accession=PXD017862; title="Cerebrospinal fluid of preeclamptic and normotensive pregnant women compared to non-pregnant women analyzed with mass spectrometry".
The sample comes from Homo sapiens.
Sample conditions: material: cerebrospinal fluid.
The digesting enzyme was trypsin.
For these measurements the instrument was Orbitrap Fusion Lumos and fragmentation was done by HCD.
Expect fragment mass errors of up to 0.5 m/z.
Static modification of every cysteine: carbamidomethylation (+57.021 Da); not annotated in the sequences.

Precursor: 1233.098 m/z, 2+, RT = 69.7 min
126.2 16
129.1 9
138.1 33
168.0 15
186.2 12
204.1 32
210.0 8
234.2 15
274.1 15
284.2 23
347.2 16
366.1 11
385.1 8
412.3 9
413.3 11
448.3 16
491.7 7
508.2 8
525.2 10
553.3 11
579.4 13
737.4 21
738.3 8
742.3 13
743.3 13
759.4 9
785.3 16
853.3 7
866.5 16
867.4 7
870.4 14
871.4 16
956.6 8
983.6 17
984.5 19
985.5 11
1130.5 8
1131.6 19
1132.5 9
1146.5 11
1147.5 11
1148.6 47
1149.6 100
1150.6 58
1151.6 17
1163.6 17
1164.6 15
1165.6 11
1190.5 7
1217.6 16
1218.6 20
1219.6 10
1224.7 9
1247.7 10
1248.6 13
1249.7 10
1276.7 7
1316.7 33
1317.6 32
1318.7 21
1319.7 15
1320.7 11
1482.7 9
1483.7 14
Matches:
#1 KAFCSFQ(deam)IYAVPWQ(deam)GTMTLSK 25%
#2 something unlisted 75%
Fragment matches: y1-H2O at 129.1 | y2 at 234.2 | b3 or y3 at 347.2 | y4 at 448.3 | y5 at 579.4 | y7 at 737.4 | y7 13C at 738.3 | y13 2+ at 742.3 | b7-NH3 at 853.3 | y8 at 866.5 | y8 13C at 867.4 | b7 at 870.4 | b8 at 983.6 | b9 at 1146.5 | y10 at 1149.6 | y10 13C at 1150.6 | b10 at 1217.6 | y11 at 1248.6 | y11 13C at 1249.7 | b11 at 1316.7 | b11 13C at 1317.6 | y12 at 1319.7 | y12 13C at 1320.7 | y13 at 1482.7